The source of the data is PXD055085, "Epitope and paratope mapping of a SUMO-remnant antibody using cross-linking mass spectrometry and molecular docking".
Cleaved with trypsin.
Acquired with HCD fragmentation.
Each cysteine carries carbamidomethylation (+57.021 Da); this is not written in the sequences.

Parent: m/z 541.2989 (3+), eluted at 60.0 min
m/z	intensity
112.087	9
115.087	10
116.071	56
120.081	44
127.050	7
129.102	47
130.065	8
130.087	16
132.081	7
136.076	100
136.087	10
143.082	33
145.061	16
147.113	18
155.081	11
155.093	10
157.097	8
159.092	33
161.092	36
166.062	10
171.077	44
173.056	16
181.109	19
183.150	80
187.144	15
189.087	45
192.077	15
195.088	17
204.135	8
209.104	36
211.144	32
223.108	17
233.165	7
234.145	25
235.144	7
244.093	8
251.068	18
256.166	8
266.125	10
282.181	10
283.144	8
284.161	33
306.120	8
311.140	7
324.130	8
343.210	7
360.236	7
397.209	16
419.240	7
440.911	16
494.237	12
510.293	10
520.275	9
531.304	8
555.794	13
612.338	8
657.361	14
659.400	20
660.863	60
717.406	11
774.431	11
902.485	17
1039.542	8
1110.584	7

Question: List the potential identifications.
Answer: STLPIAHQDWLRGK (99%)

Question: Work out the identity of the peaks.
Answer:
  112.09 immonium R-NH3
  129.10 y1-H2O+
  130.09 y1-NH3+
  147.11 y1+
  159.09 immonium W
  161.09 a2+
  171.08 b2-H2O+
  189.09 b2+
  204.14 y2+
  282.18 int. PIA
  284.16 b3-H2O+
  343.21 y3-NH3+
  360.24 y3+
  419.24 int. PIAH
  440.91 y11+++
  520.28 y8++
  555.79 y9++
  612.34 y10++
  659.40 y5+
  660.86 y11++
  717.41 y12++
  774.43 y6+
  902.49 y7+
  1039.54 y8+
  1110.58 y9+